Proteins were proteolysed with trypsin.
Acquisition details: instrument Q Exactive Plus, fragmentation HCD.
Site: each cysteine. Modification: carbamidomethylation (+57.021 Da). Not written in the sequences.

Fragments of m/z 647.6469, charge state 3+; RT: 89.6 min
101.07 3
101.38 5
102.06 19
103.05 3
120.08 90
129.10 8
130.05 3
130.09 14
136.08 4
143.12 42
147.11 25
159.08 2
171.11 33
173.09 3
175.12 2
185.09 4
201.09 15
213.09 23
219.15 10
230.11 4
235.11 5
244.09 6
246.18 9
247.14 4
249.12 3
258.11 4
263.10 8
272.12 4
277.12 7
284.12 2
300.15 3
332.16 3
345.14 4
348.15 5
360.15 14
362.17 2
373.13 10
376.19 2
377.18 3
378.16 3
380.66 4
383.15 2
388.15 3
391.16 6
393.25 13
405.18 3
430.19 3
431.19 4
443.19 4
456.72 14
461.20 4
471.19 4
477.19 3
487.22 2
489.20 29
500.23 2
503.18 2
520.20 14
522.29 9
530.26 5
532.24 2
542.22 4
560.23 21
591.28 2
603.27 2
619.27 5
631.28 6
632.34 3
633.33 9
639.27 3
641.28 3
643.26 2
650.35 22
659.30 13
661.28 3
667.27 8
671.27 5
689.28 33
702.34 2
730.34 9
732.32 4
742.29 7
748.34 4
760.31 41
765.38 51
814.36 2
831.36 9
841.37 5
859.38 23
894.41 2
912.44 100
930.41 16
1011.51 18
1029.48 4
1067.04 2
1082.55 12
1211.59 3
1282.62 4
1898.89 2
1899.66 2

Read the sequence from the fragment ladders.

Charge 3+ and m/z 647.6469 put the neutral mass of the precursor at 1939.919 Da.

y-ion ladder, read starting at the C-terminus, from H2O plus a proton (19.018):
y1 147.11: +128.09 = K
y2 246.18: +99.07 = V
y3 393.25: +147.07 = F
y4 522.29: +129.04 = E
y5 650.35: +128.06 = Q
y6 765.38: +115.03 = D
y7 912.44: +147.06 = F
y8 1011.51: +99.07 = V
y9 1082.55: +71.04 = A
y10 1211.59: +129.04 = E
y11 1282.62: +71.03 = A
Last y ion to whole peptide (MH+): 658.31 = a stretch that the mass alone does not identify

Here is the b series, read from the N-terminus and starting from a proton (1.007):
b2 171.11: +170.10 = a gap that may be A + V, or G + L/I (this step gives no order)
b? 530.26: +359.15 = a stretch that the mass alone does not identify
b? 659.30: +129.04 = E
b? 730.34: +71.04 = A
b? 859.38: +129.04 = E
b? 930.41: +71.03 = A
b? 1029.48: +99.07 = V

Result: [170.10][359.15]EAEAVFDQEFVK, incomplete where a mass is shown.

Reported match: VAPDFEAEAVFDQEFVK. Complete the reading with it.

The gap of 170.10 is VA, calculated 170.106.
The gap of 359.15 is PDF, calculated 359.148.
The whole peptide comes to 1939.920 Da, against 1939.919 measured.

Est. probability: 99%
Labelled peaks: 101.07 -> immonium Q | 102.06 -> immonium E | 120.08 -> immonium F | 129.10 -> y1-18 | 130.09 -> y1-17 | 143.12 -> a2 | 147.11 -> y1 | 171.11 -> b2 | 173.09 -> int(EA-28) | 185.09 -> int(PD-28) | 201.09 -> int(EA) | 213.09 -> int(PD) | 219.15 -> int(VF-28) | 230.11 -> int(QE-28) | 235.11 -> int(DF-28) | 244.09 -> int(DQ) | 246.18 -> y2 | 247.14 -> int(VF) | 249.12 -> int(FE-28) | 258.11 -> int(QE) | 263.10 -> int(DF) | 272.12 -> int(AEA) | 277.12 -> int(FE) | 284.12 -> int(APD) | 300.15 -> int(EAV) | 348.15 -> int(FEA) | 360.15 -> int(PDF) | 362.17 -> int(VFD) | 373.13 -> int(DQE) | 376.19 -> int(EFV) | 391.16 -> int(FDQ) | 393.25 -> y3 | 405.18 -> int(QEF) | 431.19 -> int(APDF) | 456.72 -> y7(2+) | 477.19 -> int(FEAE) | 489.20 -> int(PDFE) | 520.20 -> int(FDQE) | 522.29 -> y4 | 530.26 -> b5 | 560.23 -> int(PDFEA) | 632.34 -> y5-18 | 633.33 -> y5-17 | 650.35 -> y5 | 659.30 -> b6 | 689.28 -> int(PDFEAE) | 702.34 -> a7 | 730.34 -> b7 | 748.34 -> y6-17 | 765.38 -> y6 | 841.37 -> b8-18 | 859.38 -> b8 | 912.44 -> y7 | 930.41 -> b9 | 1011.51 -> y8 | 1029.48 -> b10 | 1082.55 -> y9 | 1211.59 -> y10 | 1282.62 -> y11